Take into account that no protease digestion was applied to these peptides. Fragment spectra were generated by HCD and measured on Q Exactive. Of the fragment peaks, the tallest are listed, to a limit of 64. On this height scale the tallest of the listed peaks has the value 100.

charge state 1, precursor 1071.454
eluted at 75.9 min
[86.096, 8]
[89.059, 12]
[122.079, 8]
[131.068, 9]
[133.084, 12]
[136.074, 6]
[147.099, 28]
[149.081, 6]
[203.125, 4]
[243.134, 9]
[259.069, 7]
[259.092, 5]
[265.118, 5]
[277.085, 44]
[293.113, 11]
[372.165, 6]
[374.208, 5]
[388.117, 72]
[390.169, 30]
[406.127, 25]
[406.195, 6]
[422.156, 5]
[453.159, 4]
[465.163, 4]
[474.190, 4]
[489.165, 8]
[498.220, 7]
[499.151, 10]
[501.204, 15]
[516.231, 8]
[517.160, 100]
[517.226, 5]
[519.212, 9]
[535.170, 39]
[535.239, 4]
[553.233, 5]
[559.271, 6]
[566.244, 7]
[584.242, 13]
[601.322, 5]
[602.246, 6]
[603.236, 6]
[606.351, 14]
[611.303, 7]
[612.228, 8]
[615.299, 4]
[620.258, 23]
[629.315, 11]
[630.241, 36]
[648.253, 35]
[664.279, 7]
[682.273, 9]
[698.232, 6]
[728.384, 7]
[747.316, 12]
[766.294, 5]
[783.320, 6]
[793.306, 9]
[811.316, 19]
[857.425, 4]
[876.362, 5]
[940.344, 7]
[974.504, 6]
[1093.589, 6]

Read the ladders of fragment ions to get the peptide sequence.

Given a precursor m/z of 1071.454 and a charge of 1+, the neutral mass equals 1070.447 Da.

The b series is read from the N-terminus and starts from a proton (1.007):
b2 259.092: +258.085 = perhaps E + E
b3 406.127: +147.035 = M(+15.99)
b4 535.170: +129.043 = E
b5 648.253: +113.083 = L/I
b6 811.316: +163.063 = Y
Beyond the last b ion, up to the whole peptide (MH+, less water): 242.13 = a gap consistent with E + L/I, or K + N

Together the steps give [258.085]M[+15.9949]ELY[242.13], with each open stretch written as its mass. L is written for L/I.

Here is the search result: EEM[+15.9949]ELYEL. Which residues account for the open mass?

258.085 = EE (calculated 258.085)
242.13 = EL (calculated 242.127)
Calculated mass 1070.448 Da; observed 1070.447 Da.

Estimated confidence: 99%
What each peak is: 86.096 Imm-L/I; 136.074 Imm-Y; 243.134 y2-H2O; 259.092 b2; 390.169 int M[+15.9949]EL; 406.127 b3; 406.195 y3-H2O; 517.160 b4-H2O; 519.212 int EM[+15.9949]EL; 535.170 b4; 535.239 int ELYE; 553.233 int M[+15.9949]ELY; 620.258 a5; 630.241 b5-H2O; 648.253 b5; 747.316 b6-CH4SO; 783.320 a6; 793.306 b6-H2O; 811.316 b6; 876.362 b7-CH4SO